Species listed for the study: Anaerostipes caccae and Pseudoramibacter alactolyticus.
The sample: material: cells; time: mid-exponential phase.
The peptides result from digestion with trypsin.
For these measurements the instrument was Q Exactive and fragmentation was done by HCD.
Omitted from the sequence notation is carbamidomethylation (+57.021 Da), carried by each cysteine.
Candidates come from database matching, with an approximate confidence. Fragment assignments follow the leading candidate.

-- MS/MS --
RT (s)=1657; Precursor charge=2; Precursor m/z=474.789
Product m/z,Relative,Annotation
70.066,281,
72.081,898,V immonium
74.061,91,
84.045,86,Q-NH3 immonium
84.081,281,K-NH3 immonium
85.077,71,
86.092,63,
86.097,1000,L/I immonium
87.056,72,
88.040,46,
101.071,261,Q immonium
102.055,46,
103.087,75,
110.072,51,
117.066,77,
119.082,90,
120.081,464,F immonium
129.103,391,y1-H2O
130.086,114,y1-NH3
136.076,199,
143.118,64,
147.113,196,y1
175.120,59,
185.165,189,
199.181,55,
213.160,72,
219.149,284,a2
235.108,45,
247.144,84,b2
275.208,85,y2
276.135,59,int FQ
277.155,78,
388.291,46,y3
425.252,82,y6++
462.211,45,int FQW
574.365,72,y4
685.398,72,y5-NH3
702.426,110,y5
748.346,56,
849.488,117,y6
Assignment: VFQWLKK 0.99
Molecular formula: C48H73N11O9 | Monoisotopic mass: 947.5593 Da | Matched intensity: 73% | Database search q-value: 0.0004 | Protein match: Phosphoserine aminotransferase (serC, B0MCE5) | Position in protein: 252-258 | Observed mass: 947.563 Da | Order not shown by the fragments: none